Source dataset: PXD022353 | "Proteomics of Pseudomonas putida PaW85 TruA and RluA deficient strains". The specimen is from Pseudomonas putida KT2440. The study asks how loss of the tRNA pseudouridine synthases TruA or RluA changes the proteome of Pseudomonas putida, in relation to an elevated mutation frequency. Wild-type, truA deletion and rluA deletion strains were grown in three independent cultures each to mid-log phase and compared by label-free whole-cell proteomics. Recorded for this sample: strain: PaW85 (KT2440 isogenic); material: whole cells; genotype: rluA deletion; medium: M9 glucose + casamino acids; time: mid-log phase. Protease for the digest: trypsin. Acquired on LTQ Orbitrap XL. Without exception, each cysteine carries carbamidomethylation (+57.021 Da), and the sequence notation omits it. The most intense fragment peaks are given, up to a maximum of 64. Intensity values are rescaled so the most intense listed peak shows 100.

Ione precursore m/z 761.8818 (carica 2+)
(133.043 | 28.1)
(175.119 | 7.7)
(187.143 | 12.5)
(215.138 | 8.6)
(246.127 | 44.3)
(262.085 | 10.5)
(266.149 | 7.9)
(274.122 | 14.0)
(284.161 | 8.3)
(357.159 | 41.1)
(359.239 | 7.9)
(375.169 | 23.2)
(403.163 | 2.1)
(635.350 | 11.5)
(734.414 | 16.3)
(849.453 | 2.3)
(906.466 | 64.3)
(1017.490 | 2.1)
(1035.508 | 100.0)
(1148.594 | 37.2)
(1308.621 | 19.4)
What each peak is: 133.043 is imm. C(cam) | 175.119 is y1 | 187.143 is a2 | 215.138 is b2 | 246.127 is CI-CO internal | 262.085 is TC internal | 274.122 is CI internal | 357.159 is b3-H2O | 359.239 is y3 | 375.169 is b3 | 403.163 is CIE internal | 635.350 is y5 | 734.414 is y6 | 906.466 is y8 | 1035.508 is y9 | 1148.594 is y10 | 1308.621 is y11
What it could be: {"LTCIEGDVFEALR": 0.99}
Mods: only the fixed ones | Calculated monoisotopic mass: 1521.7497 Da | Precursor mass error: -0.4 ppm | Explained intensity: 96% | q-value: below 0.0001 | Species: Pseudomonas putida | Observed mass: 1521.749 Da | Residues whose order the peaks leave open: L1-T2, G6-D7, F9-E10, A11-L12